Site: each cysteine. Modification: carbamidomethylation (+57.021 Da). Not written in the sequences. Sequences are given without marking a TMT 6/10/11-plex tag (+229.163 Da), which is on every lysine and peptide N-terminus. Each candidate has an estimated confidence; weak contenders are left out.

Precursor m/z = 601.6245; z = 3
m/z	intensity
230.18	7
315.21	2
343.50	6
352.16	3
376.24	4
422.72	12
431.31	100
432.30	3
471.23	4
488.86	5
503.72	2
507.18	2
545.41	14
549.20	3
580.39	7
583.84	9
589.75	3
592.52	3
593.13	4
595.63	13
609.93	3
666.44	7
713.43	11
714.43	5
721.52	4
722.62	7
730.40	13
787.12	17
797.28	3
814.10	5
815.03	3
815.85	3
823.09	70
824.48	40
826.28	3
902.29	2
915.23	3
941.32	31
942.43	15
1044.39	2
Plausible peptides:
* FYEQMN(+0.98)GPVTSGSR, probability 25%
Peak identities:
mz,ion
352.16,y(7)++
503.72,y(10)++
507.18,y(5)
595.63,parent-H2O+++
797.28,b(4)

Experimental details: Biological source: Mus musculus. The peptides come from proteins digested with trypsin. Peptides were fragmented with CID. MS2 resolution: low (0.5 m/z tolerance).